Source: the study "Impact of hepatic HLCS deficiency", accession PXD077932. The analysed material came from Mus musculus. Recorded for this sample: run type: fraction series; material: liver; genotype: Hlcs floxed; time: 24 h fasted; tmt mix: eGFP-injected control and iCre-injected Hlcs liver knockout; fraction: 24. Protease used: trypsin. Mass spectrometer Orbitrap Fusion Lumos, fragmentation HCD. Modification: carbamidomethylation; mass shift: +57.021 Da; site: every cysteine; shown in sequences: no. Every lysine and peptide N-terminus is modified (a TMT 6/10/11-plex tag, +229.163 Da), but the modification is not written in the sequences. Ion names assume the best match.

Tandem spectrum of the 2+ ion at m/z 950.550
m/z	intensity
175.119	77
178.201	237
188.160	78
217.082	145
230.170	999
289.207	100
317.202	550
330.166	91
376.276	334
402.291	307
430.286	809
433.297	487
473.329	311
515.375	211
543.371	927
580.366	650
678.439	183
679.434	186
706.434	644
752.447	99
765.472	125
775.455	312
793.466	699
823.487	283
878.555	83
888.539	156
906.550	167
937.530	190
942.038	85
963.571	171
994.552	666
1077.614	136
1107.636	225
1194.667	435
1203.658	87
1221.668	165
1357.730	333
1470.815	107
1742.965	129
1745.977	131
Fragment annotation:
| m/z | ion |
|---|---|
| 376.276 | y1 |
| 433.297 | y2 |
| 580.366 | y3 |
| 679.434 | y4 |
| 823.487 | y6 |
| 937.530 | y7 |
| 994.552 | y8 |
| 1107.636 | y9 |
| 1194.667 | y10 |
| 1357.730 | y11 |
| 1470.815 | y12 |
| 317.202 | b1 |
| 430.286 | b2 |
| 543.371 | b3 |
| 706.434 | b4 |
| 793.466 | b5 |
| 906.550 | b6 |
| 963.571 | b7 |
| 1077.614 | b8 |
| 1221.668 | b10 |
| 775.455 | b5-18 |
| 888.539 | b6-18 |
| 1203.658 | b10-18 |
| 289.207 | a1 |
| 402.291 | a2 |
| 515.375 | a3 |
| 678.439 | a4 |
| 765.472 | a5 |
| 878.555 | a6 |
| 942.038 | precursor-17^2 |
| 230.170 | intact tag |
Sequences that fit:
- SLLYSIGNGSVFGK 0.99
Mods: only the fixed ones
Formula: C82[13C]8H144N18[15N]2O24
Intensity explained: 89%
Bond coverage: 12 of 13
Species: Mus musculus
Precursor neutral mass: 1899.085 Da
Peptide ends: one end was not made by the enzyme
Order not fixed by the main ion series: G9-S10